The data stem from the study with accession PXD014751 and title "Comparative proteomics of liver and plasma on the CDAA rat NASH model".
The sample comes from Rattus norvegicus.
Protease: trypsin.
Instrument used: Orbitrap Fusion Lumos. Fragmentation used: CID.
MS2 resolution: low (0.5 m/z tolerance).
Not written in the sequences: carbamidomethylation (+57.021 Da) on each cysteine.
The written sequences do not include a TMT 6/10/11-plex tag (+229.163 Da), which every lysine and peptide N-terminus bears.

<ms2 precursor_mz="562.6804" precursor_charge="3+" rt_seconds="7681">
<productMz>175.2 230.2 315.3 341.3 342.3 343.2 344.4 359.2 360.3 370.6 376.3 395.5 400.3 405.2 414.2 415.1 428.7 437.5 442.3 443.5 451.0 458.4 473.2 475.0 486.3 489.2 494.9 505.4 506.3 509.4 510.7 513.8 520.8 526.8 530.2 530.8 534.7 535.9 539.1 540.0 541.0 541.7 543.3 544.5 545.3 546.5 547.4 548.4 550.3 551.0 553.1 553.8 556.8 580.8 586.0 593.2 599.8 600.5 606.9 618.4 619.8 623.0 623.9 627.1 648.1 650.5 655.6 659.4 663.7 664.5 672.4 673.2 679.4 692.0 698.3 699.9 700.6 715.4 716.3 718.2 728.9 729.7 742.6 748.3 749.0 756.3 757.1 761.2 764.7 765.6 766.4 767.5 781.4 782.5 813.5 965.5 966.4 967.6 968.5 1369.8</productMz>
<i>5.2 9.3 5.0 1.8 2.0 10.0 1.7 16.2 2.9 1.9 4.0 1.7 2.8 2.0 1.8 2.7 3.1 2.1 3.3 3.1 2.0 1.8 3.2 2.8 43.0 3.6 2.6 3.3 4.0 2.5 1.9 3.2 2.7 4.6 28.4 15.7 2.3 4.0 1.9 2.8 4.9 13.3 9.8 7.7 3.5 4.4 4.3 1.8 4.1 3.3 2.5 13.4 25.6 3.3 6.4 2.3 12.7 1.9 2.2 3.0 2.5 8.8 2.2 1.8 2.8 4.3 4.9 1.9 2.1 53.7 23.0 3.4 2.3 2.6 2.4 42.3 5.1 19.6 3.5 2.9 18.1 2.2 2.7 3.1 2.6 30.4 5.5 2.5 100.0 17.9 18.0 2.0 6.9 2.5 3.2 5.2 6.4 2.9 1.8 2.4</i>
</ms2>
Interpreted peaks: 175.2 is y1; 359.2 is y3; 715.4 is y6; 623.0 is y9^2+; 672.4 is y10^2+; 343.2 is b1; 442.3 is b2; 486.3 is b5^2+; 543.3 is b6^2+; 599.8 is b7^2+; 664.5 is b8^2+; 699.9 is b9^2+; 756.3 is b10^2+; 315.3 is a1; 556.8 is precursor-H2O^3+; 360.3 is y3 isotope; 716.3 is y6 isotope
Rank 1: IVGKDNLEALR (almost certain)
Modifications: only the fixed ones; Molecular formula: C69[13C]8H134N18[15N]2O21; Error: -2.8 ppm; Intensity explained: 41%; Bonds covered: 8 of 10; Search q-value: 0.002; Source protein: Microsomal triglyceride transfer protein large subunit (Mttp, D4A1W8); Residues: 110-120